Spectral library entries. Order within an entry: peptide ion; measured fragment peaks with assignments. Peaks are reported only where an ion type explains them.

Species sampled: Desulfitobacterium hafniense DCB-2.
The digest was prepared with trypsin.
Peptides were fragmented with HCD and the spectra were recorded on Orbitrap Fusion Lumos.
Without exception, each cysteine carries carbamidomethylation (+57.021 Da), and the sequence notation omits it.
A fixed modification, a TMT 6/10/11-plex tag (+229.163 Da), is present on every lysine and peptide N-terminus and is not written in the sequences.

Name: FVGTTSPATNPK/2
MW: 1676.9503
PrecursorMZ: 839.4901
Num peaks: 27
230.172 100 tag ion
349.247 28 a1
376.279 16 y1
377.242 56 b1
384.191 5 int PATN
448.316 13 a2
473.333 90 y2
476.311 23 b2
533.333 17 b3
587.376 11 y3
606.386 9 a4
616.371 4 b4-H2O
634.381 20 b4
688.424 10 y4
707.434 6 a5
717.418 9 b5-H2O
735.428 18 b5
794.466 10 a6
804.450 14 b6-H2O
822.461 21 b6
856.514 19 y6
943.544 5 y7
962.556 5 a8
990.551 11 b8
1091.599 6 b9
1202.664 5 y10
1205.640 8 b10
Certainty: 0.99